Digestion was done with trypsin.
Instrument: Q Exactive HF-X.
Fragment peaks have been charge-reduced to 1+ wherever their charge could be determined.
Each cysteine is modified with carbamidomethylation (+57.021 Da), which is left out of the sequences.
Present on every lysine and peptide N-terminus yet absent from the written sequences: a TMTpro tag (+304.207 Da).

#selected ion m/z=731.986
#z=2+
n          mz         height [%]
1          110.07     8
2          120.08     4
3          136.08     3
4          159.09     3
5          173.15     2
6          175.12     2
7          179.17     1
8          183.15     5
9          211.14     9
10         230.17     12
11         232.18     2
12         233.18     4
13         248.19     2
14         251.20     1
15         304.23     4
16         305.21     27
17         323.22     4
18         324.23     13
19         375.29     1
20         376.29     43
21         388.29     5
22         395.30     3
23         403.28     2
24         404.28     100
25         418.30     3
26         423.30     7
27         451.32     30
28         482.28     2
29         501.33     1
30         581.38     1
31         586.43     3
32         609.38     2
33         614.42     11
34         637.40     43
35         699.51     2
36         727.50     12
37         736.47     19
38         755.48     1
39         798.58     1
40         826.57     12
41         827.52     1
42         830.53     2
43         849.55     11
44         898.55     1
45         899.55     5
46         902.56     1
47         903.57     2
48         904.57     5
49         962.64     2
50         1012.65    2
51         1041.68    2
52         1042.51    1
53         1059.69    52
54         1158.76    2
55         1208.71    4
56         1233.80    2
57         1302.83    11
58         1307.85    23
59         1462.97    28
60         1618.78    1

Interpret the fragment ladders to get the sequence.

At charge 2+, a precursor m/z of 731.986 gives a neutral mass of 1461.957 Da.

We read the y series from the C-terminus, starting from water plus a proton (19.018):
y1 451.32: +432.30 = K(+304.21)
y2 637.40: +186.08 = W
y3 736.47: +99.07 = V
y4 849.55: +113.08 = L/I
y5 962.64: +113.09 = L/I
y6 1059.69: +97.05 = P
From the final y ion to the whole peptide (MH+): 403.27 = V with the terminal +304.21

b series, N-terminal residue first, counted from a proton (1.007):
b1 404.28: +403.27 = V with the terminal +304.21
b2 501.33: +97.05 = P
b3 614.42: +113.09 = L/I
b4 727.50: +113.08 = L/I
b5 826.57: +99.07 = V
b6 1012.65: +186.08 = W
Whole peptide (MH+, less water) minus the last b ion: 432.30 = K(+304.21)

The match is VPLLVWK (calculated mass 1461.957 Da). Telling L from I takes more than these masses.

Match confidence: secure, 99%
Peak assignments: y1 = 451.32, y2 = 637.40, y3 = 736.47, y4 = 849.55, y5 = 962.64, y6 = 1059.69, b1 = 404.28, b2 = 501.33, b3 = 614.42, b4 = 727.50, b5 = 826.57, b6 = 1012.65, a1 = 376.29, a3 = 586.43, a4 = 699.51, a5 = 798.58, p = 1462.97, PL-CO internal = 183.15, PL internal = 211.14, PLL internal = 324.23, PLLV internal = 423.30, PLLVW internal = 609.38, Imm-W = 159.09, tag ion = 305.21